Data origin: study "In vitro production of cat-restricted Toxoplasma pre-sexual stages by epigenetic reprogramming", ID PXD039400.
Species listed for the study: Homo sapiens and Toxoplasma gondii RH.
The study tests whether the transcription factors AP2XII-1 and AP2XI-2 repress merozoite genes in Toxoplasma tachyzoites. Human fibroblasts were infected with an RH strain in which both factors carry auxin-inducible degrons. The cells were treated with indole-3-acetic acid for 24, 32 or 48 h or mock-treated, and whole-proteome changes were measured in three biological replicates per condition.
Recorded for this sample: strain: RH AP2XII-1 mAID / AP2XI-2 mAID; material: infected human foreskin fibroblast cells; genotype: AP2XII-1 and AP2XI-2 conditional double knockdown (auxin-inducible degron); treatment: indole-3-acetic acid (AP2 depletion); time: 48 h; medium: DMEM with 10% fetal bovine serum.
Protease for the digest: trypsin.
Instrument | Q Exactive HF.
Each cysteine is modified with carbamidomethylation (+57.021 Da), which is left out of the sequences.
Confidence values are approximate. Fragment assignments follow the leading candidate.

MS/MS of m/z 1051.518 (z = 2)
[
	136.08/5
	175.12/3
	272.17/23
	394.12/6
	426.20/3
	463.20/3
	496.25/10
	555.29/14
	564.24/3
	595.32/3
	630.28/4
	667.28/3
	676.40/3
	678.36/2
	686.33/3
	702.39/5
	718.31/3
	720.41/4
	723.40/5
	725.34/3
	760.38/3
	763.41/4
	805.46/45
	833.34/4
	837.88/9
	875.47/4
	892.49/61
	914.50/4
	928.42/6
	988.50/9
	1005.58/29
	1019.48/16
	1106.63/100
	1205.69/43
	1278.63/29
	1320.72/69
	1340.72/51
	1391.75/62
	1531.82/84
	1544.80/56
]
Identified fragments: 136.08 = Y immonium; 175.12 = y1; 394.12 = b3; 496.25 = y4; 564.24 = b5; 595.32 = y5; 718.31 = b7-CH4SO; 805.46 = y7; 833.34 = b8-CH4SO; 875.47 = y8-NH3; 892.49 = y8; 1005.58 = y9; 1106.63 = y10; 1205.69 = y11; 1320.72 = y12; 1391.75 = y13; 1531.82 = y15-CH4SO
Ranking: {"DDYIGM(ox)ADVTLSPIVYGTR": "99%"}
Chemical formula: C92H144N22O32S
Calculated mass: 2101.0038 Da
Intensity explained: 67%
Bond coverage: 12 of 18
Observed mass: 2101.021 Da
Order taken from the database: D1-Y3, I4-G5, P13-I14, Y16-T18